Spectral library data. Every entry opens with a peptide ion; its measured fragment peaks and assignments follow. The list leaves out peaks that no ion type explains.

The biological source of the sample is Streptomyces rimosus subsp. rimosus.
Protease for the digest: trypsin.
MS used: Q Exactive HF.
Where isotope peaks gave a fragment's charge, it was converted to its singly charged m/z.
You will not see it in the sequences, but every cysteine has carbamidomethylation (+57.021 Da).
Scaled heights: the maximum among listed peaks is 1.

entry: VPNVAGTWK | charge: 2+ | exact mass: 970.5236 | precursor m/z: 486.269
peak        Ion m/z     norm. int.  Ion
1           70.066      1.000       imm(P)
2           72.082      0.579       imm(V)
3           84.082      0.120       imm(K-17)
4           87.056      0.056       imm(N)
5           129.103     0.206       y1-18
6           130.087     0.116       y1-17
7           147.113     0.253       y1
8           159.092     0.115       imm(W)
9           169.134     0.111       a2
10          184.109     0.051       int(PN-28)
11          197.129     0.071       b2
12          212.104     0.319       int(PN)
13          311.170     0.255       b3
14          333.193     0.105       y2
15          491.263     0.156       y4
16          562.300     0.285       y5
17          661.367     0.200       y6
18          775.411     0.321       y7
19          855.438     0.083       y8-17
20          872.465     0.588       y8
Confidence: almost certain

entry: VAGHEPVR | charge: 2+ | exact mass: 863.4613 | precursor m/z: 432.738
peak        Ion m/z     norm. int.  Ion
1           70.066      0.134       imm(P)
2           72.082      0.705       imm(V)
3           110.072     0.373       imm(H)
4           143.118     0.330       a2
5           167.094     0.116       int(GH-28)
6           171.113     0.215       b2
7           175.120     0.333       y1
8           195.089     0.227       int(GH)
9           266.126     0.068       int(AGH)
10          267.110     0.055       int(HE)
11          324.131     0.084       int(GHE)
12          337.200     0.070       a4
13          365.195     0.058       b4
14          371.241     0.645       y3
15          395.168     0.058       int(AGHE)
16          482.275     0.058       y4-18
17          500.285     0.440       y4
18          637.343     0.716       y5
19          694.365     0.916       y6
20          765.402     1.000       y7
21          864.470     0.365       precursor
Confidence: almost certain